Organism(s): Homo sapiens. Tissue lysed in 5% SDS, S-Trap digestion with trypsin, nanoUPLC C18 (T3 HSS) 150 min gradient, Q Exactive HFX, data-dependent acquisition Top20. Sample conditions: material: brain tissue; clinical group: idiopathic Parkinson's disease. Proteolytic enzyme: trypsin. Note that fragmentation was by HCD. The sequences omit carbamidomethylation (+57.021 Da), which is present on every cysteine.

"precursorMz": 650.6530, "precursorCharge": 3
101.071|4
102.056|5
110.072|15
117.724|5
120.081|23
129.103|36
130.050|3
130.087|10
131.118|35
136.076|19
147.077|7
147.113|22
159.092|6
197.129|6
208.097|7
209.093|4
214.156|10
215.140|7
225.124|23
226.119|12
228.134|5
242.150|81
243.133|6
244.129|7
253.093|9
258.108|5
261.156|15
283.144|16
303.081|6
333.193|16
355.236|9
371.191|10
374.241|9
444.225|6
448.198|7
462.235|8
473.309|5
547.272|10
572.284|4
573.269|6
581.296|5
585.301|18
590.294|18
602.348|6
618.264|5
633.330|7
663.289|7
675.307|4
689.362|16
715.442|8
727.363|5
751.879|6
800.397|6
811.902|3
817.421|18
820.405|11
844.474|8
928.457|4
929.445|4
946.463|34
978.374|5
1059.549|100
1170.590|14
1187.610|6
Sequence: FYHDWNDKEIEVLNK, probability 99%
Chemical formula: C90H128N22O27 | Precursor error: +2.7 ppm | Intensity explained: 32% | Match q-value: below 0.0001 | Source protein: Obg-like ATPase 1 (OLA1, Q9NTK5) | Species: Homo sapiens | Neutral mass: 1948.937 Da | Order not fixed by the main ion series: F1-Y2, D4-D7
What each peak is:
147.11 → y(1)
261.16 → y(2)
374.24 → y(3)
473.31 → y(4)
602.35 → y(5)
715.44 → y(6)
844.47 → y(7)
751.88 → y(12)(2+)
820.41 → y(13)(2+)
547.27 → y(13)(3+)
448.20 → b(3)
978.37 → b(7)
618.26 → b(9)(2+)
129.10 → y(1)-18
130.09 → y(1)-17
244.13 → y(2)-17
811.90 → y(13)-17(2+)
283.14 → a(2)
102.06 → immonium E
110.07 → immonium H
120.08 → immonium F
136.08 → immonium Y
159.09 → immonium W